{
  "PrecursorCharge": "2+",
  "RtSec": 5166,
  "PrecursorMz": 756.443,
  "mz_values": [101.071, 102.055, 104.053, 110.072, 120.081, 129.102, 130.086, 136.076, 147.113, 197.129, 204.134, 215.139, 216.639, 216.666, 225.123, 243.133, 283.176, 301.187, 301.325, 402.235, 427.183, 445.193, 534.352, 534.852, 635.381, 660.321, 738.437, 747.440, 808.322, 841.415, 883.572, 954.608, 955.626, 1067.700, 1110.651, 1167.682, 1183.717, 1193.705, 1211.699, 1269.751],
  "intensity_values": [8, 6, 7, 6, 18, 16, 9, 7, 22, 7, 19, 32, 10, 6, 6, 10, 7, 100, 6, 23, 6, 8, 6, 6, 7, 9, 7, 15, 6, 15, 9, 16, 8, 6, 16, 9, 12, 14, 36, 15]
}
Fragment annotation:
* 102.055 = a1
* 129.102 = y1-H2O
* 130.086 = y1-NH3
* 147.113 = y1
* 204.134 = y2
* 215.139 = a2
* 225.123 = b2-H2O
* 243.133 = b2
* 283.176 = y3-H2O
* 301.187 = y3
* 402.235 = y4
* 427.183 = b4-H2O
* 445.193 = b4
* 534.352 = y10²⁺
* 534.852 = y10²⁺ M+1
* 635.381 = y12²⁺
* 747.440 = prec-H2O²⁺
* 883.572 = y8
* 954.608 = y9
* 1067.700 = y10
* 1110.651 = b10
* 1211.699 = b11
* 1269.751 = y12
Interpretation: ELSDIALRIVTPGK (99%)
PTMs: none | Formula: C67H118N18O21 | Calculated mass: 1510.8719 Da | Cleavages seen: 8 of 13 | Organism: Mus musculus | Neutral mass: 1510.871 Da | Order not shown by the fragments: E1-L2, S3-D4, L7-V10

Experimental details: Source organism: Mus musculus. The sample: strain: C57BL/10J; extract: SDS lysate, MED FASP LysC and trypsin digest. Proteolytic enzyme: trypsin. MS2 spectra: HCD, acquired on Q Exactive HF.